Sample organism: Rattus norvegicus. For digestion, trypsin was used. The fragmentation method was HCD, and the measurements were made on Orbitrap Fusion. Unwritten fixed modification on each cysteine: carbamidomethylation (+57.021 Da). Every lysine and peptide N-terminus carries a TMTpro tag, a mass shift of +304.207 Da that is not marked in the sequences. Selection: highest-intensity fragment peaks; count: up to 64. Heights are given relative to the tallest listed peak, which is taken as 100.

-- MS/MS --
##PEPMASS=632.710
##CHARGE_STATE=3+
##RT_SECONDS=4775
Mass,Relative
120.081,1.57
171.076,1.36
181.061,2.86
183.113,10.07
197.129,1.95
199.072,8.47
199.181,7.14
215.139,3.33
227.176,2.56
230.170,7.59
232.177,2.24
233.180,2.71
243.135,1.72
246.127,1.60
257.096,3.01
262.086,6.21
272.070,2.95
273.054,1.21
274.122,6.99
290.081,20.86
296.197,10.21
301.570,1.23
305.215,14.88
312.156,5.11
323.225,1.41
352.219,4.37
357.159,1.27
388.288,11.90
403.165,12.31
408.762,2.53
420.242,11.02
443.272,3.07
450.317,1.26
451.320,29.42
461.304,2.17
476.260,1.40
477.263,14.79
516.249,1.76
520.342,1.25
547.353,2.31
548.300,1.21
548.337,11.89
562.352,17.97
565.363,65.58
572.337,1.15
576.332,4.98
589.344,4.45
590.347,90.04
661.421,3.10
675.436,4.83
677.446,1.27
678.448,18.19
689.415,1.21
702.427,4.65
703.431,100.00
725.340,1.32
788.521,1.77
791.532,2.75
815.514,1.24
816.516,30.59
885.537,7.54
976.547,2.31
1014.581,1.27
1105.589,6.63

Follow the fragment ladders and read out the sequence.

With a charge of 3+, the precursor at m/z 632.710 amounts to 1895.108 Da as a neutral molecule.

Beginning at water plus a proton (19.018), read the y ions from the C-terminus:
y1 451.320: +432.302 = K(+304.21)
y2 565.363: +114.043 = N
y3 678.448: +113.085 = L/I
y4 791.532: +113.084 = L/I
Beyond the last y ion, up to the whole peptide (MH+): 1104.58 = an unread stretch

Series: b; read from: N-terminus; start: a proton (1.007):
b1 420.242: +419.235 = D with the terminal +304.21
b2 477.263: +57.021 = G
b3 590.347: +113.084 = L/I
b4 703.431: +113.084 = L/I
b5 816.516: +113.085 = L/I
b6 976.547: +160.031 = C(+57.02)
b7 1105.589: +129.042 = E

The matched peptide is DGIILCELINK, calculated mass 1895.105 Da. The mass differences alone cannot distinguish L from I.

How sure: 99%
Interpreted peaks: 199.181 is int II-CO; 215.139 is int EL-CO; 227.176 is int II; 243.135 is int EL; 246.127 is int LC-CO; 262.086 is int CE-CO; 272.070 is int CE-H2O; 274.122 is int LC; 290.081 is int CE; 305.215 is intact tag; 403.165 is int LCE; 420.242 is b1; 451.320 is y1; 477.263 is b2; 516.249 is int ILCE; 547.353 is y2-H2O; 548.337 is y2-NH3; 562.352 is a3; 565.363 is y2; 572.337 is b3-H2O; 590.347 is b3; 661.421 is y3-NH3; 675.436 is a4; 678.448 is y3; 703.431 is b4; 788.521 is a5; 791.532 is y4; 816.516 is b5; 976.547 is b6; 1105.589 is b7